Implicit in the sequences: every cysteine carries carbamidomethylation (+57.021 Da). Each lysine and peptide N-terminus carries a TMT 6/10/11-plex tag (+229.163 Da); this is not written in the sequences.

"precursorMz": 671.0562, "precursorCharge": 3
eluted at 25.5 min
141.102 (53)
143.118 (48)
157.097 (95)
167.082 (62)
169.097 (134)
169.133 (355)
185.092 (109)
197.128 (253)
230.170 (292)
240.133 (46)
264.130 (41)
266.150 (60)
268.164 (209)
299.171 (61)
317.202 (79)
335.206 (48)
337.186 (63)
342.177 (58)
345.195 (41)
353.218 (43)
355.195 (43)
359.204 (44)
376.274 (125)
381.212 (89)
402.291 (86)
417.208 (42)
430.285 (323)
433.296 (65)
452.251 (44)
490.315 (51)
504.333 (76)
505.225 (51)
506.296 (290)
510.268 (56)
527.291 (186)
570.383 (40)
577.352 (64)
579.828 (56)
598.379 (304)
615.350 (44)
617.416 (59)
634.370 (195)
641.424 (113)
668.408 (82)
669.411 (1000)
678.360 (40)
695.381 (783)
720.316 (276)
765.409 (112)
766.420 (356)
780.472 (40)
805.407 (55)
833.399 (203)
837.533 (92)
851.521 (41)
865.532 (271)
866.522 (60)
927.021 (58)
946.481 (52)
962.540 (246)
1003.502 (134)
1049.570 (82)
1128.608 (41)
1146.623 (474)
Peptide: SLPAAPVPSPVAPAPAPSR, 99%
Molecular formula: C89[13C]4H152N23[15N]O25
Calculated mass: 2010.1465 Da
Matched intensity: 72%
Backbone bonds with an ion: 11 of 18
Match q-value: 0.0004
What each peak is: 141.102: int PA-CO | 157.097: int PS-CO | 167.082: int PS-H2O | 169.097: int PA | 169.133: int PV-CO | 185.092: int PS | 197.128: int PV | 230.170: whole tag | 240.133: int PAA | 266.150: int PAP | 268.164: int APV | 317.202: b1 | 337.186: int PAAP | 342.177: y3-NH3 | 353.218: int LPAA | 355.195: int SPVA | 359.204: y3 | 381.212: int PVPS | 402.291: a2 | 430.285: b2 | 452.251: int PSPVA | 510.268: y5-NH3 | 527.291: y5 | 570.383: a4 | 598.379: b4 | 669.411: b5 | 678.360: y7-NH3 | 695.381: y7 | 766.420: y8 | 837.533: a7 | 865.532: b7 | 962.540: y10 | 1049.570: y11 | 1128.608: y12-H2O | 1146.623: y12

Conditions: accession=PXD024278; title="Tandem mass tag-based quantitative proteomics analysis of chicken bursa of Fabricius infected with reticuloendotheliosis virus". Source organism: Gallus gallus. The sample: strain: specific-pathogen-free chicken; material: bursa of Fabricius; fraction: 5. Cleaved with trypsin. Instrument and fragmentation method: Q Exactive Plus, HCD.